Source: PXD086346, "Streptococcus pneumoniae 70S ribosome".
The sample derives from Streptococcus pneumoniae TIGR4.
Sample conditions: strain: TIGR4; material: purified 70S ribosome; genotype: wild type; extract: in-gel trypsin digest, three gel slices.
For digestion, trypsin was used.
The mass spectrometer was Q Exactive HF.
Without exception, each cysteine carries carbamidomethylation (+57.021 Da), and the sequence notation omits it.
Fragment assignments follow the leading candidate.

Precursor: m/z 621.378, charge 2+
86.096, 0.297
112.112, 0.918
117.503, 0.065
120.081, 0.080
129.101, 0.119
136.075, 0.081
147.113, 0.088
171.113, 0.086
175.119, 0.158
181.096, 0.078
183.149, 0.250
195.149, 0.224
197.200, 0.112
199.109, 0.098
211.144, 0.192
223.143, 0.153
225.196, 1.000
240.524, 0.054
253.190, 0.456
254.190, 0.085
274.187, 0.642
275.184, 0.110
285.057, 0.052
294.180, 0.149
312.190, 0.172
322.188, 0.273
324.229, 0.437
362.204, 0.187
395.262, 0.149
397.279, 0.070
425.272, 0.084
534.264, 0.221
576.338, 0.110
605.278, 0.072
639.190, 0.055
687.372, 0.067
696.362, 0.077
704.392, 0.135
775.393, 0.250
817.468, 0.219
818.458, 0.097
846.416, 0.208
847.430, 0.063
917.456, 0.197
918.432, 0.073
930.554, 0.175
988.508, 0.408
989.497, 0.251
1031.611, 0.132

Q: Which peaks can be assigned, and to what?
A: {"imm. L/I": 86.096, "y1-H2O": 129.101, "y1": 147.113, "a2": 183.149, "b2": 211.144, "b3-H2O": 294.180, "b3": 312.190, "y3": 362.204, "a4": 397.279, "b4": 425.272, "y5": 576.338, "y6-NH3": 687.372, "y6": 704.392, "y7": 817.468, "y8": 930.554, "y9": 1031.611}

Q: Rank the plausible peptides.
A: LPTLIQTISQK (firm, 99%)